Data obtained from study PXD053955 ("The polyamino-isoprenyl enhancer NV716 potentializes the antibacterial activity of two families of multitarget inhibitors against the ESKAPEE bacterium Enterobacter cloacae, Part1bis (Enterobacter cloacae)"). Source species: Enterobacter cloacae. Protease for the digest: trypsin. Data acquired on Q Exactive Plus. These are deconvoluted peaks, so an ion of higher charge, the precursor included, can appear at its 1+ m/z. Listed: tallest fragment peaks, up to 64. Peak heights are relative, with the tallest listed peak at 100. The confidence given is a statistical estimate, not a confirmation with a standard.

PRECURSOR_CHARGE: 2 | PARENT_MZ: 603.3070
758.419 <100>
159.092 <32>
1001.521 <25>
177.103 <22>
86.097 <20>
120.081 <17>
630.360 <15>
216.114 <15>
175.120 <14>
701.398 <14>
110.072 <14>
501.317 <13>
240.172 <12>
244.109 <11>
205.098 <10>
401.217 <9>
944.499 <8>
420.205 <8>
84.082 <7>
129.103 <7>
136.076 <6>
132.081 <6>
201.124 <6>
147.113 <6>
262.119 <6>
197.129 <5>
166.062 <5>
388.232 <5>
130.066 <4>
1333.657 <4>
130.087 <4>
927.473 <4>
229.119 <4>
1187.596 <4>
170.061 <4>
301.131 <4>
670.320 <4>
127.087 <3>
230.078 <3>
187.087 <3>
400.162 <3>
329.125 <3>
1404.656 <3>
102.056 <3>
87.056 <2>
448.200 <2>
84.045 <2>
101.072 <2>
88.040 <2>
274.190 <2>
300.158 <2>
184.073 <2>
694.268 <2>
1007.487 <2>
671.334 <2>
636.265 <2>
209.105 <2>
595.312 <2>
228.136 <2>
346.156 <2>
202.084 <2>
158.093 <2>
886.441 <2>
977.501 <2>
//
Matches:
  GFGWGAELNVR 0.99
Modifications: none; Elemental formula: C55H80N16O15; Intensity explained: 68%; Measured neutral mass: 1204.599 Da; Residues the ladder does not order: G1-F2
Peak annotations: 84.045 = E-18 immonium, 86.097 = L/I immonium, 87.056 = N immonium, 102.056 = E immonium, 120.081 = F immonium, 158.093 = y1-17, 159.092 = W immonium, 175.120 = y1, 177.103 = a2, 187.087 = b2-18, 205.098 = b2, 228.136 = int(LN), 244.109 = b3-18, 262.119 = b3, 274.190 = y2, 301.131 = int(GWG), 388.232 = y3, 420.205 = a4, 448.200 = b4, 501.317 = y4, 630.360 = y5, 701.398 = y6, 758.419 = y7, 927.473 = y8-17, 944.499 = y8, 1001.521 = y9